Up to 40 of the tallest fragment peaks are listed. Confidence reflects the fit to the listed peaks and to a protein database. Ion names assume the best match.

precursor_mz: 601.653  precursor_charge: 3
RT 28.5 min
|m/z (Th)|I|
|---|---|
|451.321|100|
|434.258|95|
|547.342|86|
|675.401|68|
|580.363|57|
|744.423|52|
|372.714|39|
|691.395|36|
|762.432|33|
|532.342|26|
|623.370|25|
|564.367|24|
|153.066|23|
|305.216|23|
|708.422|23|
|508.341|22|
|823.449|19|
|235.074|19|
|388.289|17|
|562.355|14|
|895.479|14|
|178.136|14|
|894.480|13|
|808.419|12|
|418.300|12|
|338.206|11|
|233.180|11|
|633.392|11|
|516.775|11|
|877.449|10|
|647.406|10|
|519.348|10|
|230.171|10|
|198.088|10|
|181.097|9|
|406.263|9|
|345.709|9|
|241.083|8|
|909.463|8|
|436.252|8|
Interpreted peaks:
451.321: y1
580.363: y2
708.422: y3
823.449: y4
894.480: y5
434.258: b1
547.342: b2
675.401: b3
762.432: b4
909.463: b5
562.355: y2-H2O
691.395: y3-NH3
345.709: y3-H2O²⁺
744.423: b4-H2O
406.263: a1
519.348: a2
647.406: a3
235.074: int(SM(+15.99))
305.216: tag ion
895.479: y5 13C
Leading candidate: (+304.21)-ELQSM(+15.99)ADQEK(+304.21)
Certainty: almost certain
Mods: a TMTpro tag on the N-terminus, oxidation on M5 and a TMTpro tag on K10
Elemental formula: C63[13C]14H129N15[15N]4O27S
Calculated monoisotopic mass: 1801.9377 Da
Share of listed intensity explained: 69%
Protein: Pyrroline-5-carboxylate reductase 2 (PYCR2, Q96C36)
Residues: 267-276
Neutral mass: 1801.937 Da

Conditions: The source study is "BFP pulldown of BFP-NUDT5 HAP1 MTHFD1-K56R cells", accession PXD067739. Source organism: Homo sapiens. Conditions of this sample: strain: HAP1; material: cells; genotype: MTHFD1 K56R; extract: BFP pulldown. Enzyme used for proteolysis: trypsin. Run on Orbitrap Fusion Lumos, fragmented with HCD.